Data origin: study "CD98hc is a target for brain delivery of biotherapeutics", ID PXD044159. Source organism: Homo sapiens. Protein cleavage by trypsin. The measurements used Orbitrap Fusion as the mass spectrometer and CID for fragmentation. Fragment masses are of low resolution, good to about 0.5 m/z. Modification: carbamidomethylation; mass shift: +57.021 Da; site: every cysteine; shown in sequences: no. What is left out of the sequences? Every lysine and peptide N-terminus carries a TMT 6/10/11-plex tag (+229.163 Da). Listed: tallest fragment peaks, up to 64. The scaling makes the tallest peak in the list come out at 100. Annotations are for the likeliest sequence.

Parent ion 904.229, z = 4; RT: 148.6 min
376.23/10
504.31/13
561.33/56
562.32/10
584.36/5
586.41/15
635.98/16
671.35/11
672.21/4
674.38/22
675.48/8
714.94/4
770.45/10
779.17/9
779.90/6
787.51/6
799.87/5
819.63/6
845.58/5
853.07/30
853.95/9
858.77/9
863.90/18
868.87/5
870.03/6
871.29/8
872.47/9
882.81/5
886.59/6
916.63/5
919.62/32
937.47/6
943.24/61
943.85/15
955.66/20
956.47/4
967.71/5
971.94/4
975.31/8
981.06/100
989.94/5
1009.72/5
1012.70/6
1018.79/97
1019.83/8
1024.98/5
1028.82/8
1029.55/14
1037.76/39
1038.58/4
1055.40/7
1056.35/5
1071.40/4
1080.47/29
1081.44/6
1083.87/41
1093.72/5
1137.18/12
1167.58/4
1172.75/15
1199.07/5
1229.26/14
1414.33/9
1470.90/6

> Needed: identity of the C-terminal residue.
Lysine (K).

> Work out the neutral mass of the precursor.
Evaluating 4 × (m/z − 1.00728) gives 3612.887 Da.

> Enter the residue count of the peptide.
It has 30 residues.

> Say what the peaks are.
y1 +K at 376.23 | y2 +Q at 504.31 | y3 +G at 561.33 | y4 +I at 674.38 | y5 +L at 787.51 | y6 +A at 858.77 | y17^2 at 955.66 | y19^2 +EF at 1093.72 | y20^2 +S at 1137.18 | y21^2 +A at 1172.75 | b9^2 at 635.98 | b10^2 +A at 671.35 | b11^2 +S at 714.94 | b13^2 +EF at 853.07 | b20^2 at 1229.26 | b25^2 at 1414.33 | b25^3 at 943.24 | b26^2 +L at 1470.90 | b26^3 at 981.06 | b27^3 +I at 1018.79 | b28^3 +G at 1037.76 | b8^2 or y15^3 at 586.41 | y5-NH3 or b12-H2O^2 at 770.45 | y13^2 or b12^2 at 779.17 | b24^3 or y25^3 at 919.62 | b17^2 or y18^2 at 1029.55 | y3+i at 562.32 | y4+i at 675.48

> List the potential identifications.
ETFHDIAQVASEFPGAQHYVGGNAALIGQK
Estimated probability: 0.99

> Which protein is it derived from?
ADP-dependent glucokinase (ADPGK, Q9BRR6), residues 137 to 166.